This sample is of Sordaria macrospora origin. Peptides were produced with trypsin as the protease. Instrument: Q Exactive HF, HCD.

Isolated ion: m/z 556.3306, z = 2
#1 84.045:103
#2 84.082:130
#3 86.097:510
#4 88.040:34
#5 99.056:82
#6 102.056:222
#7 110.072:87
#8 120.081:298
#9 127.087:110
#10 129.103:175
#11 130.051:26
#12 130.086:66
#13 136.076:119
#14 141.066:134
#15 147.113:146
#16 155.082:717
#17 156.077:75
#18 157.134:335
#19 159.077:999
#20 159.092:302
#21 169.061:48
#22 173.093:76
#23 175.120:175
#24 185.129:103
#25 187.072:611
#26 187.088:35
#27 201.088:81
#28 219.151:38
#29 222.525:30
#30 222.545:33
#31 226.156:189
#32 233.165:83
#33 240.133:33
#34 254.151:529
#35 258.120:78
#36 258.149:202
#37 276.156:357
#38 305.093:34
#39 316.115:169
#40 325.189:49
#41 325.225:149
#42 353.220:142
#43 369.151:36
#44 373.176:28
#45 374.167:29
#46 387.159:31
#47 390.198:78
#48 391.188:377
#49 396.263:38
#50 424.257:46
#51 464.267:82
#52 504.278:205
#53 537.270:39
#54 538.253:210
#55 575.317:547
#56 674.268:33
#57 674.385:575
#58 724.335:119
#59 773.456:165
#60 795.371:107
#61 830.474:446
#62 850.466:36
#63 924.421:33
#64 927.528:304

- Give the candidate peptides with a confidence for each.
  ALPGVVALSER
ID confidence: very strong

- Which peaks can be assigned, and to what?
  * 175.120 = y1+
* 504.278 = y4+
* 575.317 = y5+
* 674.385 = y6+
* 773.456 = y7+
* 830.474 = y8+
* 927.528 = y9+
* 464.267 = y9++
* 185.129 = b2+
* 374.167 = y3-NH3+
* 157.134 = a2+
* 254.151 = int. PGV
* 353.220 = int. PGVV
* 424.257 = int. PGVVA
* 84.045 = Imm-E-H2O
* 86.097 = Imm-L/I
* 102.056 = Imm-E

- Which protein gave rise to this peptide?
  Phosphoglycerate kinase (SMACR_03048, A0A8S8ZW14), residues 407 to 417.

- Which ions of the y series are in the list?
  y1, y4, y5, y6, y7, y8 and y9.

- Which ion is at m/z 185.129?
  The ion b2+ accounts for m/z 185.129: the first 2 residues (AL), charge 1+.